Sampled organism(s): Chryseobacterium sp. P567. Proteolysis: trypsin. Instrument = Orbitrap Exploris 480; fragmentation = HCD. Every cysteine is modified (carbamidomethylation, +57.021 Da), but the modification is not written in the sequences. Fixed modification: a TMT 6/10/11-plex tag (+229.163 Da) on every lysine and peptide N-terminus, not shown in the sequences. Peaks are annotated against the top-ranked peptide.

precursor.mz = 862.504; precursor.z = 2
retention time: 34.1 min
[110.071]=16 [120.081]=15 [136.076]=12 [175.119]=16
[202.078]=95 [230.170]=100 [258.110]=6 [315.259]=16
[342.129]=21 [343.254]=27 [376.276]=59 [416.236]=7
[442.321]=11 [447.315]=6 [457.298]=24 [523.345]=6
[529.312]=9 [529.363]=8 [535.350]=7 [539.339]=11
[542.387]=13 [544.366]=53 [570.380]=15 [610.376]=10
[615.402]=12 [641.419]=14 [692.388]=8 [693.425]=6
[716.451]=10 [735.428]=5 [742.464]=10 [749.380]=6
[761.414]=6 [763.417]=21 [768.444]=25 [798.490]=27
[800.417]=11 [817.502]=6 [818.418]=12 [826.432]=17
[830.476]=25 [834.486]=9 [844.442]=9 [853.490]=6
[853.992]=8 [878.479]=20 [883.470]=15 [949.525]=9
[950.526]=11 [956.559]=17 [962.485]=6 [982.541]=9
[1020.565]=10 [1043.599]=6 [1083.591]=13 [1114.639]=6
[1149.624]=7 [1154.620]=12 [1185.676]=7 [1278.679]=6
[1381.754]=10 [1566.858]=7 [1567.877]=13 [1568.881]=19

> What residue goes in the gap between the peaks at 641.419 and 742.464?
Observed difference: 101.045. Matching residue: threonine (T). Residue mass: 101.048.

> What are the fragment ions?
immonium Y = 136.076, intact tag = 230.170, a1 = 315.259, b1 = 343.254, y1 = 376.276, b2 = 457.298, y2 = 539.339, a3 = 542.387, b3 = 570.380, y3 = 610.376, b4 = 641.419, b5 = 742.464, y5 = 768.444, precursor-18^2 = 853.490, precursor-17^2 = 853.992, y6 = 883.470, b7 = 956.559, y7 = 982.541, b8 = 1043.599, y8 = 1083.591, b9 = 1114.639, y9 = 1154.620, b10 = 1185.676, y11 = 1381.754

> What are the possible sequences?
LNIATVDSAAYK [confident]

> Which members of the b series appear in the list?
b1, b2, b3, b4, b5, b7, b8, b9 and b10.

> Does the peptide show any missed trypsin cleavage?
No missed cleavages.